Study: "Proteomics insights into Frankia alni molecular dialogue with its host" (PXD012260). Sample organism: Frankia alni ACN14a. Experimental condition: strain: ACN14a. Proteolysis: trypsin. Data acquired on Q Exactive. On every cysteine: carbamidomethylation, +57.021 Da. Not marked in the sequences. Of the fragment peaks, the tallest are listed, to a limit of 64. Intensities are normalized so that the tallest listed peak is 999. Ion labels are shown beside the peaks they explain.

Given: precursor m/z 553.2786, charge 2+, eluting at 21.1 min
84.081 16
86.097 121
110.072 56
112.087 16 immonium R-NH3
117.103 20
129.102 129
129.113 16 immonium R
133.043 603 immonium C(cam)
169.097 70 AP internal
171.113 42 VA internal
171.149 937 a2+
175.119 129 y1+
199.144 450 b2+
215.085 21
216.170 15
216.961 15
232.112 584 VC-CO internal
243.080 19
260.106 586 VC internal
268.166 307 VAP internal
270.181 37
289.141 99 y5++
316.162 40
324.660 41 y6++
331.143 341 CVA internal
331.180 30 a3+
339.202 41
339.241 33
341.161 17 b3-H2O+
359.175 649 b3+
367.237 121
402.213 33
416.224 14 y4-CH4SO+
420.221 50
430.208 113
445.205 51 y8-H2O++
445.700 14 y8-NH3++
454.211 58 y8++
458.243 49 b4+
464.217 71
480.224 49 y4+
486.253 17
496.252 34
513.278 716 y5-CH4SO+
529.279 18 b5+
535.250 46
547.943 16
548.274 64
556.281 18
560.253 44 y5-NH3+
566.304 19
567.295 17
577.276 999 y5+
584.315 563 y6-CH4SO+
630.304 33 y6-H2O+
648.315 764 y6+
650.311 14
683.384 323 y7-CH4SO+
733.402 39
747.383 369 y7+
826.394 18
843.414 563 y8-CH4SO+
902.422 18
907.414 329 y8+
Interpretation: VVCVAPGTM(ox)R (very strong)
Mods: oxidation on M9
Calculated mass: 1104.5420 Da
Bond coverage: 6 of 9
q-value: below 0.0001
Taxon: Frankia alni
Residues whose order the peaks leave open: G7-M9